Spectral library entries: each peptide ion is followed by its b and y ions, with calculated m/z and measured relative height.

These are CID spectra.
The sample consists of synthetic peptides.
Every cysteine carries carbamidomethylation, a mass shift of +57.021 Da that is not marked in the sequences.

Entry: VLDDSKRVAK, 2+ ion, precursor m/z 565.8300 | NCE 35
213.160;23 = b2
328.187;15 = b3
344.727;23 = y6^2
402.240;77 = y7^2
443.214;38 = b4
457.259;8 = b8^2
459.754;92 = y8^2
473.319;38 = y4
492.777;54 = b9^2
516.296;100 = y9^2
530.246;15 = b5
601.414;15 = y5
658.341;8 = b6
688.446;62 = y6
803.473;31 = y7
814.442;15 = b7
913.510;23 = b8
918.500;85 = y8
984.547;46 = b9

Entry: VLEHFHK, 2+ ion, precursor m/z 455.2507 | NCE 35
147.113;10 = y1
213.160;43 = b2
240.134;11 = b4^2
284.172;13 = y2
284.653;8 = y4^2
342.202;10 = b3
349.174;19 = y5^2
382.198;9 = b6^2
405.716;58 = y6^2
431.240;22 = y3
479.261;17 = b4
568.299;37 = y4
626.330;16 = b5
697.342;100 = y5
763.389;47 = b6
810.426;8 = y6

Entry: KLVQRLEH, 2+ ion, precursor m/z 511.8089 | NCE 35
156.077;16 = y1
235.160;2 = b4^2
242.186;5 = b2
285.119;3 = y2
313.211;3 = b5^2
341.255;7 = b3
341.685;2 = y5^2
369.753;3 = b6^2
391.219;7 = y6^2
398.203;100 = y3
434.274;20 = b7^2
447.761;56 = y7^2
469.313;9 = b4
554.305;8 = y4
625.414;6 = b5
682.363;22 = y5
738.498;8 = b6
781.432;45 = y6
867.541;48 = b7
894.516;27 = y7